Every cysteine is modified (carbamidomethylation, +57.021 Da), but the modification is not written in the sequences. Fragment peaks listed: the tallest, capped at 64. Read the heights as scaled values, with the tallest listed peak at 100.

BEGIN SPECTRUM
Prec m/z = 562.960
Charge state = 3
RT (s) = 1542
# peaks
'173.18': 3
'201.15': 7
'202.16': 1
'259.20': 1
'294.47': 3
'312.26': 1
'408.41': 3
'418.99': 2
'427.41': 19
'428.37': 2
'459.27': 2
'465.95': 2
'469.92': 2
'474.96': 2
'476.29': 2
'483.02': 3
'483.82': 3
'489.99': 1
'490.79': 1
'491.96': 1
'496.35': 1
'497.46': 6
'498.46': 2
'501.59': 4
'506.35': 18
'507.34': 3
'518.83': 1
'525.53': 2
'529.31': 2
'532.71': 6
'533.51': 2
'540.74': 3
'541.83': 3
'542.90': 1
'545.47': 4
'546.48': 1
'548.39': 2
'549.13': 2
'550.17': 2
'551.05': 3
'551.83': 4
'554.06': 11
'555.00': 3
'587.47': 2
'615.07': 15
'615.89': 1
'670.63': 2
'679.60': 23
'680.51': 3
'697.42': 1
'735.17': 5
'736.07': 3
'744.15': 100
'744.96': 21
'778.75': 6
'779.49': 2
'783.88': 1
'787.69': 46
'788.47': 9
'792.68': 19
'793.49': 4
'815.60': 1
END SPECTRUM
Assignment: LSEEINADLDNGIRK
Confidence: 99%
Share of listed intensity explained: 48%
Backbone bonds with an ion: 6 of 14
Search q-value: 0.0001
Protein: Uncharacterized protein (Tb11.01.2620, Q383J4)
Species: Trypanosoma brucei
Peaks accounted for:
mz,ion
744.15,y13^2+
787.69,y14^2+
679.60,y12^2+
615.07,y11^2+
201.15,b2
173.18,a2
408.41,y7^2+
587.47,y5

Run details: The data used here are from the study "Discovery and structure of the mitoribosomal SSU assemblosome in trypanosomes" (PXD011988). The biological material was derived from Trypanosoma brucei brucei TREU927. Recorded for this sample: strain: TREU927; material: affinity-purified mitoribosomal small subunit assembly intermediate. Proteins were cut into peptides with trypsin. Recorded on LTQ Orbitrap Elite. The fragment scans are low resolution (about ±0.5 m/z).